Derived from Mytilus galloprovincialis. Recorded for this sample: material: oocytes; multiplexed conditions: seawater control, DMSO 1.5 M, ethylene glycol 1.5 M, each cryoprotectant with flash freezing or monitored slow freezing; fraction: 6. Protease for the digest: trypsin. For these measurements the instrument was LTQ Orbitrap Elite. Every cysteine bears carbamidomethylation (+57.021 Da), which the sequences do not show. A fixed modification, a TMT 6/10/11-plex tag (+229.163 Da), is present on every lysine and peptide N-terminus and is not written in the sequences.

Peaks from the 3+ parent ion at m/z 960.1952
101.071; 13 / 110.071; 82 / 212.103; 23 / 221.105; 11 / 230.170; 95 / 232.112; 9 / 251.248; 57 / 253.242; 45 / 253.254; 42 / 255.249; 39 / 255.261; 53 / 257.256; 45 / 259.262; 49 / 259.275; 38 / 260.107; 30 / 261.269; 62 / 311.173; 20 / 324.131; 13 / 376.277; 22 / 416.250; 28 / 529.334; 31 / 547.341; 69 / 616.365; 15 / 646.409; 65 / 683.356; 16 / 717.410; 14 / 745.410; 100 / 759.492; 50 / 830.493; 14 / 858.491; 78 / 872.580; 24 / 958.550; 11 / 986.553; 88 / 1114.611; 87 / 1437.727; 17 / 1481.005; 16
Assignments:
- y1, 376.28
- y3, 547.34
- y4, 646.41
- y5, 759.49
- y6, 872.58
- b1, 416.25
- b2, 529.33
- b3, 616.37
- b4, 745.41
- b5, 858.49
- b6, 986.55
- b7, 1114.61
- b10, 1437.73
- a4, 717.41
- a5, 830.49
- internal PN, 212.10
- internal VC-CO, 232.11
- internal VC, 260.11
- internal PNV, 311.17
- internal HAD, 324.13
- internal PNVCVI, 683.36
- immonium Q, 101.07
- immonium H, 110.07
- whole tag, 230.17
Sequence: WLSELQQHADPNVCVIIVGNK, probability 0.99
Mods: only the fixed ones
Molecular formula: C123[13C]8H210N32[15N]2O36S
Mass error: +2.1 ppm
Cleavages seen: 13 of 20
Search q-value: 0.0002
Species: Mytilus galloprovincialis
Precursor neutral mass: 2877.564 Da